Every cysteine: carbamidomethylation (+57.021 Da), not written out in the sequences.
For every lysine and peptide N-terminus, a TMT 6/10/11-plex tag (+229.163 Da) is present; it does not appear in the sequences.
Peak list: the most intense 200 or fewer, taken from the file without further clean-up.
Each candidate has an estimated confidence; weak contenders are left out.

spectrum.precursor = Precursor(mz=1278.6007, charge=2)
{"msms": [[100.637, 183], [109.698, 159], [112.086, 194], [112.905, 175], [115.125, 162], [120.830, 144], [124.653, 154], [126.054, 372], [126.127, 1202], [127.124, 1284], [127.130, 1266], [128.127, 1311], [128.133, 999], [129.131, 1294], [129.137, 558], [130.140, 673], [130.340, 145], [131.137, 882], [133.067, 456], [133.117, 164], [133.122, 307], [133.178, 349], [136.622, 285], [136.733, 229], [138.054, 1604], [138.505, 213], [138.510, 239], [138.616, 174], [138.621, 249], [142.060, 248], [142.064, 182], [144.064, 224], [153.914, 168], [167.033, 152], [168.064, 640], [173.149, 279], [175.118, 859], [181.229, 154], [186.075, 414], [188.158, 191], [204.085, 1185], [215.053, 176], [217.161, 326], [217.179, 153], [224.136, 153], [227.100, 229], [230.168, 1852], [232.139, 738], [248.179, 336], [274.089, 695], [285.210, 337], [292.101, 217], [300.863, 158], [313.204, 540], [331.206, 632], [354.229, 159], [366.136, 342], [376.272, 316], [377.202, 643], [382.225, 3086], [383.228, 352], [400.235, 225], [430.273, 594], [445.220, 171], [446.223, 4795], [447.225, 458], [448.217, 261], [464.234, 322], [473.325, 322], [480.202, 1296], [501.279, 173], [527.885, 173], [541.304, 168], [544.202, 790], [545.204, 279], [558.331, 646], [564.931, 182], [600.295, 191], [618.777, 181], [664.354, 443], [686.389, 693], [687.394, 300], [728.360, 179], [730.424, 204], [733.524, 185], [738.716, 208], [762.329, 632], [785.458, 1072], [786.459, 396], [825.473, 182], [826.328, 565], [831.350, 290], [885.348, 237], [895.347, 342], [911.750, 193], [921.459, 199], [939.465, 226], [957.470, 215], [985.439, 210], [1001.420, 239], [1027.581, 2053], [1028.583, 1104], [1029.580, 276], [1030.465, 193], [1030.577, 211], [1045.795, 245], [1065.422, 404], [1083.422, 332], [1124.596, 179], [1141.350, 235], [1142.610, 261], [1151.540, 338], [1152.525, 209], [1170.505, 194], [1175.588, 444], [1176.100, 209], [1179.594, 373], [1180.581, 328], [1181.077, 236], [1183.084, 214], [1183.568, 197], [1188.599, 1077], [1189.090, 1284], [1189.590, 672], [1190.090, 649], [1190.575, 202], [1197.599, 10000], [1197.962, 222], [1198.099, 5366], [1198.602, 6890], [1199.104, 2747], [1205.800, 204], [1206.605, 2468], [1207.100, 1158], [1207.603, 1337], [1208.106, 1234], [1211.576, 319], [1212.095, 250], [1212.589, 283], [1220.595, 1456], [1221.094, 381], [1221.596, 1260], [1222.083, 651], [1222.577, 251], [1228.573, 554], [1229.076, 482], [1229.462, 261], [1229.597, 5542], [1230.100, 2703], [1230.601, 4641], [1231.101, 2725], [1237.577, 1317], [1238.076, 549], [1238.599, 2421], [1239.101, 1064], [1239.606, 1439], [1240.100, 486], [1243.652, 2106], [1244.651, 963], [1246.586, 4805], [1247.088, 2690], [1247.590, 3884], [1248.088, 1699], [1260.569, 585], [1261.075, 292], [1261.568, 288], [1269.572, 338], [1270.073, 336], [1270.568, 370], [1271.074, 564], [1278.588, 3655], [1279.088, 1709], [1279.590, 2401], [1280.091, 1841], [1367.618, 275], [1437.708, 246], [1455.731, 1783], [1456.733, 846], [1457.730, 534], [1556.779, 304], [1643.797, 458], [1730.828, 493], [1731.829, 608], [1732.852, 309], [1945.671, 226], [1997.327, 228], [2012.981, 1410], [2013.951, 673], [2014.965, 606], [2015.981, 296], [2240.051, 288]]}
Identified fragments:
- 175.118: y1 +R
- 232.139: y2 +G
- 331.206: y3 +V
- 430.273: y4 +V
- 558.331: y5 +Q
- 686.389: y6 +Q
- 785.458: y7 +V
- 1027.581: y9 +LE
- 1142.610: y10 +D
- 1243.652: y11 +T
- 1455.731: y13 +PD
- 1556.779: y14 +T
- 1643.797: y15 +S
- 1730.828: y16 +S
- 2012.981: y19 +PGQ
- 377.202: b1 +M[Oxidation]
- 544.202: b2 +S[Phospho]
- 826.328: b5 +PGQ
- 541.304: y5-NH3
- 1124.596: y10-H2O
- 1437.708: y13-H2O
- 446.223: b2-H3PO4
- 480.202: b2-CH4SO
- 600.295: b4-H3PO4
- 762.329: b5-CH4SO
- 895.347: b6-H2O
- 1083.422: b8-H2O
- 1229.597: parent-H3PO4++
- 1246.586: parent-CH4SO++
- 1269.572: parent-H2O++
- 1278.588: parent++
- 112.086: immonium R-NH3
- 230.168: cleaved tag
- 126.127: reporter
- 127.124: reporter
- 127.130: reporter
- 128.127: reporter
- 128.133: reporter
- 129.131: reporter
- 129.137: reporter
- 130.140: reporter
- 131.137: reporter
- 447.225: b2-H3PO4 isotope
- 545.204: b2 isotope
- 687.394: y6 isotope
- 786.459: y7 isotope
- 1028.583: y9 isotope
- 1029.580: y9 2nd isotope
- 1030.577: y9 3rd isotope
- 1230.100: parent-H3PO4++ isotope
- 1230.601: parent-H3PO4++ 2nd isotope
- 1231.101: parent-H3PO4++ 3rd isotope
- 1244.651: y11 isotope
- 1247.088: parent-CH4SO++ isotope
- 1247.590: parent-CH4SO++ 2nd isotope
- 1248.088: parent-CH4SO++ 3rd isotope
- 1270.073: parent-H2O++ isotope
- 1270.568: parent-H2O++ 2nd isotope
- 1271.074: parent-H2O++ 3rd isotope
- 1279.088: parent++ isotope
- 1279.590: parent++ 2nd isotope
- 1280.091: parent++ 3rd isotope
- 1456.733: y13 isotope
- 1457.730: y13 2nd isotope
- 1731.829: y16 isotope
Candidate: M[Oxidation]S[Phospho]PGQSSTPDTDLEVQQVVGR
Chance of being right: 99%
Mods: oxidation on M1 and phosphorylation on S2; Precursor error: +3.6 ppm; Explained intensity: 51%; Backbone bonds with an ion: 16 of 20; Protein match: Ataxin-1-like (atxn1l, E7FB74); Position in protein: 321-341; Species: Danio rerio; Precursor neutral mass: 2555.187 Da

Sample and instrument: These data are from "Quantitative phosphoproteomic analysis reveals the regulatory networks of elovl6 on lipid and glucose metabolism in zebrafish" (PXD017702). The sample analysed here came from Danio rerio. Experimental condition: material: liver; extract: IMAC phosphopeptide enrichment; tmt mix: wild type and elovl6 knockout livers. The protease here was trypsin. Fragment spectra were generated by HCD and measured on Q Exactive Plus.